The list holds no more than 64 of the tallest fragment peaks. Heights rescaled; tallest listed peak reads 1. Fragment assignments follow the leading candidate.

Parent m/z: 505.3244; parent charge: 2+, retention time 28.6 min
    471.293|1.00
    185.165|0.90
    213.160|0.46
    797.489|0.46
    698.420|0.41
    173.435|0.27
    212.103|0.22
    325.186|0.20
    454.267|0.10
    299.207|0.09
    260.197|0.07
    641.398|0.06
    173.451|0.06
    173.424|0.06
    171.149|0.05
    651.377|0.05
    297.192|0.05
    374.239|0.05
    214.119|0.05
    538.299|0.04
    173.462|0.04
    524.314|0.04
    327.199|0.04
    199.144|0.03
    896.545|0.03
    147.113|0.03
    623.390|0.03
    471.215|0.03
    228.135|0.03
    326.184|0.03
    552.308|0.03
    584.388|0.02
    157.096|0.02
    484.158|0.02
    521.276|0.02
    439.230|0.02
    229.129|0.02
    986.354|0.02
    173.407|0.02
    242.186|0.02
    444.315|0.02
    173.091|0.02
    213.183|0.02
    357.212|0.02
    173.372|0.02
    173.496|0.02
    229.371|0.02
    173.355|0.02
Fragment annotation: y4 471.293, a2 185.165, b2 213.160, y8 797.489, y7 698.420, PN internal 212.103, IPN internal 325.186, y4-17 454.267, y2 260.197, y6 641.398, VV-28 internal 171.149, y3 374.239, VGG internal 214.119, VV internal 199.144, y1 147.113, NI internal 228.135, VG internal 157.096, y2-18 242.186, y3-17 357.212
Interpretation: IVVGGIPNIK [very strong, 99%]
Modifications: none | Molecular formula: C47H84N12O12 | Theoretical neutral mass: 1008.6332 Da | Share of listed intensity explained: 78% | Backbone bonds with an ion: 7 of 9 | Protein's organism: Clostridioides difficile | Neutral mass: 1008.634 Da

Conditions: Organism: Clostridioides difficile 630. Recorded for this sample: strain: 630; material: cell lysate; extract: RNA-bait pull-down eluate (streptavidin beads). The digest was prepared with trypsin. These are HCD spectra acquired on Orbitrap Fusion.